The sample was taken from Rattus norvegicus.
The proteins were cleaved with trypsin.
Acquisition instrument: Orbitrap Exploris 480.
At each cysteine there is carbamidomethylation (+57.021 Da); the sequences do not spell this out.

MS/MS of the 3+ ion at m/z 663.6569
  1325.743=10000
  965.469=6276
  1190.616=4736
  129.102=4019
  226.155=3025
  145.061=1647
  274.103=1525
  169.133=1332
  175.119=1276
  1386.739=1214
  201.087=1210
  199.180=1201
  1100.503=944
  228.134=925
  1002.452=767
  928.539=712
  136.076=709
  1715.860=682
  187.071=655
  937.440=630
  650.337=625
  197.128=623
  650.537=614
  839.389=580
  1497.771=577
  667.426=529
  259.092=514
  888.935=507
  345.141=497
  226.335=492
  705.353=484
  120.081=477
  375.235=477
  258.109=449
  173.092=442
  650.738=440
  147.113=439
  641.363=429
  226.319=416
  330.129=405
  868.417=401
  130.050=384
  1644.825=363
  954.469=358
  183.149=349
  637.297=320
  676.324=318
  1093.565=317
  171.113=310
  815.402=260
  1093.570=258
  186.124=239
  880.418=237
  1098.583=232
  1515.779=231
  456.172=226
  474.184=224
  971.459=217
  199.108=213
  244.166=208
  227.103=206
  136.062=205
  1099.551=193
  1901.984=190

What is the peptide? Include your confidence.
SGEAEEPVPKPYSQDLSR
ID confidence: 99%

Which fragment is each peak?
136.076 = imm Y; 145.061 = b2; 175.119 = y1; 258.109 = internal-GEA; 274.103 = b3; 330.129 = internal-EAE; 345.141 = b4; 375.235 = y3; 456.172 = b5-H2O; 474.184 = b5; 705.353 = y6; 868.417 = y7; 965.469 = y8; 1093.565 = y9; 1190.616 = y10; 1386.739 = y12; 1497.771 = y13-H2O; 1515.779 = y13; 1644.825 = y14; 1715.860 = y15

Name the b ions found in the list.
b2, b3, b4 and b5.

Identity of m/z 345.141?
The peak at m/z 345.141 belongs to b4, i.e. the first 4 residues (SGEA), charge 1+.

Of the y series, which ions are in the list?
y1, y3, y6, y7, y8, y9, y10, y12, y13, y14 and y15.

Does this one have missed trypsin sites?
None present.